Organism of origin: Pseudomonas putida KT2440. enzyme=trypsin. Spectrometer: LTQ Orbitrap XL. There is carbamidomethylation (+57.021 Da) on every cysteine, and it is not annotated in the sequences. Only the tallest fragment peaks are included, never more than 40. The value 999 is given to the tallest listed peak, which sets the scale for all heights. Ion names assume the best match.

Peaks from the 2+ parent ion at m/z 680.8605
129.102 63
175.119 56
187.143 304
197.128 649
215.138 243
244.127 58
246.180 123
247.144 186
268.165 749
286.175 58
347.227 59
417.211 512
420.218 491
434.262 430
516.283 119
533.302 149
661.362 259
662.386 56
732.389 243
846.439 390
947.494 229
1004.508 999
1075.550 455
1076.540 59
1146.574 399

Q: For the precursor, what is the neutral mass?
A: Applying (m/z − 1.00728) × 2 yields 1359.706 Da.

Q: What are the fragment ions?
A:
y(1) 175.119
y(4) 420.218
y(5) 533.302
y(6) 661.362
y(7) 732.389
y(8) 846.439
y(9) 947.494
y(10) 1004.508
y(11) 1075.550
y(12) 1146.574
b(2) 215.138
b(3) 286.175
b(2)-H2O 197.128
b(3)-H2O 268.165
a(2) 187.143
int. TAA 244.127

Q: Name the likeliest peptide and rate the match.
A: LTAAGTNAQLGTSR - 99%